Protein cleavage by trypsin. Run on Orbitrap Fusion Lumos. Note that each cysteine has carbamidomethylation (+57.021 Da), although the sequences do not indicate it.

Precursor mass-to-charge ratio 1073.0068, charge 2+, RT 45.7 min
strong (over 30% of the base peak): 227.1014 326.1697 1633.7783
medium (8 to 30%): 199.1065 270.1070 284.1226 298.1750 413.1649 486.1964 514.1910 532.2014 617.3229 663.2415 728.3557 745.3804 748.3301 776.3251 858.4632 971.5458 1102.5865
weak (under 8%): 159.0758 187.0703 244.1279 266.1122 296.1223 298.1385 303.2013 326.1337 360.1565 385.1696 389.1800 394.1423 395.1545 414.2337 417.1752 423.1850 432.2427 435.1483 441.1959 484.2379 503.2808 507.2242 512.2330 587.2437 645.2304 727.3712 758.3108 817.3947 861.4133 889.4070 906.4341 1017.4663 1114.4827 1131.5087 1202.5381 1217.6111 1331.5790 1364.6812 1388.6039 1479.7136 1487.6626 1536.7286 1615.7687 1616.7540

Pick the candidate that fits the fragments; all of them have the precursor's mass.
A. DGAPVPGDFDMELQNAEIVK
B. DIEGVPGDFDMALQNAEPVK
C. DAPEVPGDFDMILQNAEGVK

The answer is C, DAPEVPGDFDMILQNAEGVK.

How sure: near certain
Fragment assignments: 1633.7783 [y(15)], 326.1697 [internal PEV], 858.4632 [y(8)], 413.1649 [b(4)], 532.2014 [internal PGDFD], 663.2415 [internal PGDFDM], 617.3229 [y(6)], 745.3804 [y(7)], 270.1070 [internal PGD], 1102.5865 [y(10)], 284.1226 [b(3)], 728.3557 [y(7)-NH3], 971.5458 [y(9)], 417.1752 [internal PGDF], 1217.6111 [y(11)], 303.2013 [y(3)], 484.2379 [a(5)], 512.2330 [b(5)], 385.1696 [a(4)], 1364.6812 [y(12)], 432.2427 [y(4)], 503.2808 [y(5)], 817.3947 [y(15) 2+], 1536.7286 [y(14)], 1616.7540 [y(15)-NH3], 727.3712 [y(7)-H2O], 1479.7136 [y(13)], 1615.7687 [y(15)-H2O], 360.1565 [internal DMI], 395.1545 [b(4)-H2O], 394.1423 [internal FDM], 266.1122 [b(3)-H2O], 187.0703 [b(2)], 507.2242 [internal FDMI], 435.1483 [internal GDFD], 159.0758 [a(2)], 414.2337 [y(4)-H2O], 298.1385 [internal APE]